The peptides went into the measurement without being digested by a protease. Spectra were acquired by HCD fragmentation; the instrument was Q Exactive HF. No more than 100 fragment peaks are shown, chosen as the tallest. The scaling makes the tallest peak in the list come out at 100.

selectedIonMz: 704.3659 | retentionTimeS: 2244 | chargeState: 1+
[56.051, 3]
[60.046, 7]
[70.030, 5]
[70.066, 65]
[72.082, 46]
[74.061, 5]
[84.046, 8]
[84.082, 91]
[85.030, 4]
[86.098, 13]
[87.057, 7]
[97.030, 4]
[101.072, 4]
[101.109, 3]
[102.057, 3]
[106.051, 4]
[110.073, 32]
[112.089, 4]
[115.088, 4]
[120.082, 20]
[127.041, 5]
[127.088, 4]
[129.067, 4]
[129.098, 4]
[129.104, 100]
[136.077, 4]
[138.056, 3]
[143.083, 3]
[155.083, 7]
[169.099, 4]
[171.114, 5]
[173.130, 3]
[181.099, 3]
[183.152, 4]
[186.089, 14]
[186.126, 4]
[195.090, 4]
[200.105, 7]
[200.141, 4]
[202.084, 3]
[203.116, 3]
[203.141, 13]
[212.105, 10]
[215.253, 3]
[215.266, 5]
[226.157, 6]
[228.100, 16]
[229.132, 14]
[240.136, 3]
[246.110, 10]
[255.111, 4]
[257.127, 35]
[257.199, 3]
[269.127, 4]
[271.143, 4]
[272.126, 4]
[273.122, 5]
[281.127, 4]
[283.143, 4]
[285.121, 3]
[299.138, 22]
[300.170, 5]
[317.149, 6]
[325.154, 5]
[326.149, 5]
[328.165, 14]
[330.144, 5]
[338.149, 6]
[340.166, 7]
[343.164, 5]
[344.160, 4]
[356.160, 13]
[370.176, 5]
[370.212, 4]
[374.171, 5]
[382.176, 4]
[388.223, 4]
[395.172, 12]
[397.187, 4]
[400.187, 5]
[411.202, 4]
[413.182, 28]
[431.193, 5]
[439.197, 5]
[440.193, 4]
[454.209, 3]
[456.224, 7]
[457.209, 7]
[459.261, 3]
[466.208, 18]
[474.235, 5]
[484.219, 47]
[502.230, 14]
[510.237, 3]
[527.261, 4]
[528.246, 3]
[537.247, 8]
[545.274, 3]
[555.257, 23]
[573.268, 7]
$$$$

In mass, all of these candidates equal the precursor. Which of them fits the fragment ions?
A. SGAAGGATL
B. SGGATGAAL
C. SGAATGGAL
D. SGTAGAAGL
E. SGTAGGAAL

E, i.e. SGTAGGAAL.

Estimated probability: 0.99
Peak annotations: y2+ +AL (203.14); y5+ +GGA (388.22); y6+ +A (459.26); b3+ +SGT (246.11); b4+ +A (317.15); b5+ +G (374.17); b6+ +G (431.19); b7+ +A (502.23); b8+ +A (573.27); b4-H2O+ (299.14); b5-H2O+ (356.16); b6-H2O+ (413.18); b7-H2O+ (484.22); b8-H2O+ (555.26); a1+ (60.05); a7+ (474.24); a8+ (545.27); int AGG (186.09); int GAA (200.11); int AGGA (257.13); imm T (74.06); imm L/I (86.10)